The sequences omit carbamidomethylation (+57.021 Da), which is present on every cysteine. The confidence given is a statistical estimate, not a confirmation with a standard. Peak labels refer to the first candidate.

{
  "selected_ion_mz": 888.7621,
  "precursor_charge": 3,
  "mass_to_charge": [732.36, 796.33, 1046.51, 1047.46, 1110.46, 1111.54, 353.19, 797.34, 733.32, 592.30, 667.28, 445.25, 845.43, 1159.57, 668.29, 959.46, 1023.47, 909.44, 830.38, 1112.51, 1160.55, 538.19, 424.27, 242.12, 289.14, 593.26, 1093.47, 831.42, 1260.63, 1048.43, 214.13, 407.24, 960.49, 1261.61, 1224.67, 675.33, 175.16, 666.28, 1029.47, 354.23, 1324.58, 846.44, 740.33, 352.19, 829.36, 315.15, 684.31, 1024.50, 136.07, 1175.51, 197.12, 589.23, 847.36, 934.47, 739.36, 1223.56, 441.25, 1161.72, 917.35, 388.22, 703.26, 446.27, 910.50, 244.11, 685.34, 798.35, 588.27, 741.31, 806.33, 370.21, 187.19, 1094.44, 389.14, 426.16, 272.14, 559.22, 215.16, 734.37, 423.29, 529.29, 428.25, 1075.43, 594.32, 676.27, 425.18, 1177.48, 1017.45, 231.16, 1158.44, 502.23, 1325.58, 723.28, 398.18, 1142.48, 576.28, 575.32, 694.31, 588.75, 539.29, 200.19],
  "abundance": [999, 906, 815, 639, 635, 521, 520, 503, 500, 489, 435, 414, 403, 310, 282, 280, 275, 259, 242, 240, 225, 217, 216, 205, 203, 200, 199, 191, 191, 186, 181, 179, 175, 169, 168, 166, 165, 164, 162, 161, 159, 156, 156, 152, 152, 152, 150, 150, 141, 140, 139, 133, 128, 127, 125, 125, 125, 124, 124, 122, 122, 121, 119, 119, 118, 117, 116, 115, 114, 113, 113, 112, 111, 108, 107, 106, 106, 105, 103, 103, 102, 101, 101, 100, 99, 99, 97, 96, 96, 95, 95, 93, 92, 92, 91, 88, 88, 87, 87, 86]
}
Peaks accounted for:
y1 +R	175.16
y2 +N	289.14
y3 +V	388.22
y4 +G	445.25
y5 +F	592.30
y6 +M(ox)	739.36
y7 +G	796.33
y8 +L	909.44
y9 +N	1023.47
y10 +S	1110.46
y11 +I	1223.56
y12 +T	1324.58
b2 +QL	242.12
b4 +QA	441.25
b6 +NE	684.31
b8 +YS	934.47
y2-NH3	272.14
y4-NH3	428.25
y5-NH3	575.32
y10-NH3	1093.47
y19-H2O++	1046.51
b3-H2O	352.19
b3-NH3	353.19
b5-NH3	538.19
b6-H2O	666.28
b6-NH3	667.28
b7-H2O	829.36
b7-NH3	830.38
b8-NH3	917.35
b9-H2O	1017.45
b10-NH3	1075.43
b11-H2O	1175.51
a2	214.13
b3 or y3-H2O	370.21
imm(Y)	136.07
b3-NH3 13C	354.23
y4 13C	446.27
b5-NH3 13C	539.29
y5 13C	593.26
y7 13C	797.34
y8 13C	910.50
y9 13C	1024.50
y10-NH3 13C	1094.44
y10 13C	1111.54
y12 13C	1325.58
Match: QLQANEYSTGTFTISNLGM(ox)FGVNR
Chance of being right: 0.99
Formula: C115H178N32O39S
Monoisotopic mass: 2663.2650 Da
Precursor mass error: -0.2 ppm
Order not shown by the fragments: Q1-L2, Q3-A4, N5-E6, Y7-S8, T9-F12

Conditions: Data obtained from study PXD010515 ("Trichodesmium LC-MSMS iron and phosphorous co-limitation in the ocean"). Species: Trichodesmium erythraeum IMS101. Conditions of this sample: strain: IMS101. Proteins were proteolysed with trypsin. Which instrument? Orbitrap Fusion. Fragments were measured at unit resolution, so match them within 0.5 m/z.